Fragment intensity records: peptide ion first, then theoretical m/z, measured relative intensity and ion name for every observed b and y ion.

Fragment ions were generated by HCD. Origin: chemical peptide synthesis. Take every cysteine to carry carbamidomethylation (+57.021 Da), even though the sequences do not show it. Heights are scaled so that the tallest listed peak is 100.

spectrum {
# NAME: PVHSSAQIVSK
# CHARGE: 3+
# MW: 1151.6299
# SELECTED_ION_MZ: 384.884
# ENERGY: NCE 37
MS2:
147.113=43 = y1
167.597=13 = b3++
197.128=12 = b2
211.113=6 = b4++
234.145=100 = y2
254.629=11 = b5++
290.148=5 = b6++
333.213=33 = y3
334.187=29 = b3
354.177=3 = b7++
421.219=6 = b4
446.297=12 = y4
508.251=11 = b5
579.289=14 = b6
707.347=11 = b7
819.457=2 = y8
}

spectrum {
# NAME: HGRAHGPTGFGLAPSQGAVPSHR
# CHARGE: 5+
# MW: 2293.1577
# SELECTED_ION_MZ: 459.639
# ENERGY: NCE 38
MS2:
175.119=36 = y1
195.088=5 = b2
248.635=13 = y4++
308.657=21 = b6++
312.178=6 = y2
357.183=7 = b7++
399.210=21 = y3
407.707=8 = b8++
422.226=8 = b4
436.218=39 = b9++
496.263=100 = y4
509.752=16 = b10++
518.270=7 = y10++
538.263=97 = b11++
553.789=3 = y11++
559.285=12 = b5
560.294=3 = y17+++
579.301=2 = y18+++
594.805=16 = b12++
595.331=19 = y5
616.306=18 = b6
630.323=13 = b13++
666.368=8 = y6
723.390=28 = y7
851.448=7 = y8
938.480=17 = y9
1075.518=3 = b11
}

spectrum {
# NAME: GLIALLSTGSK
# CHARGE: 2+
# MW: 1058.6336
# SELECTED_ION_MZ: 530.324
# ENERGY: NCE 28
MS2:
147.113=1 = y1
171.113=14 = b2
234.145=2 = y2
284.197=29 = b3
291.166=5 = y3
353.211=2 = y7++
355.234=22 = b4
388.729=1 = y8++
392.214=8 = y4
445.271=8 = y9++
468.318=9 = b5
479.246=27 = y5
581.402=2 = b6
592.330=49 = y6
705.414=60 = y7
776.451=100 = y8
889.535=26 = y9
}

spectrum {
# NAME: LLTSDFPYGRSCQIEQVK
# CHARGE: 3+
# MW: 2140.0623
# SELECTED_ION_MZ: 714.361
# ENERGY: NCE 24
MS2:
147.113=1 = y1
227.175=18 = b2
328.223=4 = b3
374.240=1 = y3
415.255=1 = b4
503.282=1 = y4
530.282=1 = b5
575.798=1 = b10++
602.809=1 = y10++
619.314=1 = b11++
677.350=1 = b6
684.340=2 = y11++
699.330=1 = b12++
732.867=30 = y12++
806.401=22 = y13++
863.914=12 = y14++
907.431=25 = y15++
957.954=100 = y16++
991.488=1 = y8
1014.496=7 = y17++
}

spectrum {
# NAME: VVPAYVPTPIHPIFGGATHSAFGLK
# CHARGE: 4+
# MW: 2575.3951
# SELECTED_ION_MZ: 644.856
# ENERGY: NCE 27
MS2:
147.113=3 = y1
199.144=13 = b2
268.166=1 = y5++
296.197=2 = b3
317.218=1 = y3
330.179=1 = y10+++
367.234=1 = b4
380.211=4 = y7++
430.735=3 = y8++
464.287=1 = y4
466.253=1 = y9++
468.254=5 = y14+++
513.940=8 = y15+++
523.275=2 = y11++
530.297=3 = b5
535.324=1 = y5
583.986=35 = y17+++
596.809=7 = y12++
617.669=6 = y18+++
622.356=7 = y6
650.019=100 = y19+++
653.351=2 = y13++
683.042=23 = y20+++
701.878=46 = y14++
737.397=7 = y21+++
759.415=4 = y7
761.076=2 = y22+++
770.407=10 = y15++
793.427=13 = y23+++
826.949=2 = y16++
860.462=1 = y8
875.475=31 = y17++
925.999=5 = y18++
931.500=4 = y9
974.526=62 = y19++
988.521=1 = y10
1024.060=6 = y20++
1045.542=2 = y11
1105.591=5 = y21++
1141.110=1 = y22++
1192.611=5 = y12
1402.748=5 = y14
}

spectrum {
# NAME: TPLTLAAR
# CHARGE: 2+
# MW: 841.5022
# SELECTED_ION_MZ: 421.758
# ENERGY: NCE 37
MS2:
175.119=100 = y1
199.108=23 = b2
312.192=9 = b3
317.193=11 = y3
371.235=8 = y7++
430.277=24 = y4
531.325=74 = y5
644.409=49 = y6
741.462=9 = y7
}